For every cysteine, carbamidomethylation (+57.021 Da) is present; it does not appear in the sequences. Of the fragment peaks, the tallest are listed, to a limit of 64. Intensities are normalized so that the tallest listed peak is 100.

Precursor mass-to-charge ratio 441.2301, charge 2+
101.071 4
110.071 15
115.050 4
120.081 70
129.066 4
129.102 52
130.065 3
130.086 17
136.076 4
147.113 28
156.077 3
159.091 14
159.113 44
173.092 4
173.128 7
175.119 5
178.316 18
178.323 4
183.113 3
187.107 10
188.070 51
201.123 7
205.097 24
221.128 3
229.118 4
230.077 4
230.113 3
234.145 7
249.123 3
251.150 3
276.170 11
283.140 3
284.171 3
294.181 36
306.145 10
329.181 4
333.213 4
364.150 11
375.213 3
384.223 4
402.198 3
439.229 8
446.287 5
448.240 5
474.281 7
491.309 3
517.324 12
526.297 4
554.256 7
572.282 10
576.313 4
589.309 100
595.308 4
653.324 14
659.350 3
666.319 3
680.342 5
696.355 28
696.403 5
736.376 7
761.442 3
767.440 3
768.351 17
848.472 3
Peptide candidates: {"FKATQTW": "85%", "something else": "15%"}
Monoisotopic mass: 880.4443 Da
Measured neutral mass: 880.446 Da
Order not shown by the fragments: F1-K2, A3-Q5
Assigned peaks:
Q immonium	101.071
F immonium	120.081
W immonium	159.091
y1+	205.097
b2+	276.170
y2+	306.145
b5+	576.313
b6-H2O+	659.350
Probably mixed in: IDVDTYR, charge 2, m/z 441.22; its peaks: y1+ 175.119, b2+ 229.118, y3+ 439.229, y4+ 554.256, y5+ 653.324, y6+ 768.351

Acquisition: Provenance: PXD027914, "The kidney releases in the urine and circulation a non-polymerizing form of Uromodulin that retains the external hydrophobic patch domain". The study asks whether a non-polymerizing form of uromodulin that keeps the external hydrophobic patch (THP+EHP) exists in urine and serum. Uromodulin was immunoprecipitated from human urine (after removing polymerizing THP) or from serum and digested with trypsin or chymotrypsin to map its C terminus by LC-MS/MS with different fragmentation modes. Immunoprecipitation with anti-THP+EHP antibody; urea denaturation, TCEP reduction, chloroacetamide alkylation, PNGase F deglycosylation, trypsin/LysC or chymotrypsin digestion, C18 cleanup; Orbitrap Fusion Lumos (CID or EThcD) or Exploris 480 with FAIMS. Digest: trypsin. The fragments were produced by HCD.